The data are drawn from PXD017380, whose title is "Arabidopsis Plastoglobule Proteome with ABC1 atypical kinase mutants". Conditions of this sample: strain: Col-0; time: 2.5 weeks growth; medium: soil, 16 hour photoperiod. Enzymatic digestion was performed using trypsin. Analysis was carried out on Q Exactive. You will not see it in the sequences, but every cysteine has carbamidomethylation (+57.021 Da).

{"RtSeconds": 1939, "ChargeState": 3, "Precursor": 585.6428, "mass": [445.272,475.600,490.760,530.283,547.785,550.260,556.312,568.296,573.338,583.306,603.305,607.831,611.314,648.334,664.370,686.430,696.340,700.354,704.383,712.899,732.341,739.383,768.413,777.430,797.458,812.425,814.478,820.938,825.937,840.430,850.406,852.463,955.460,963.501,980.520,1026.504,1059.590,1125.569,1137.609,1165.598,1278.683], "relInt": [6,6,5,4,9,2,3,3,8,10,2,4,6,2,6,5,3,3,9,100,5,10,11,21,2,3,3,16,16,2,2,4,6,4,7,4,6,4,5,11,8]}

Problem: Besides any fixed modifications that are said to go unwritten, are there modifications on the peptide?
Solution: No modifications to list.

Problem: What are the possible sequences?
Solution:
* NSEPIREDQIQNAIK (almost certain, 99%)

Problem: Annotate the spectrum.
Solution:
445.272  y4
573.338  y5
686.430  y6
814.478  y7
607.831  y10^2
664.370  y11^2
712.899  y12^2
475.600  y12^3
777.430  y13^2
820.938  y14^2
556.312  y5-17
797.458  y7-17
704.383  y12-17^2
768.413  y13-18^2
812.425  y14-17^2
611.314  int(PIRED)
Apparently also in the isolation window: KNLLYVADTENHALR, charge 3, m/z 586.32; its peaks: y6 739.383, y7 840.430, y8 955.460, y9 1026.504, y10 1125.569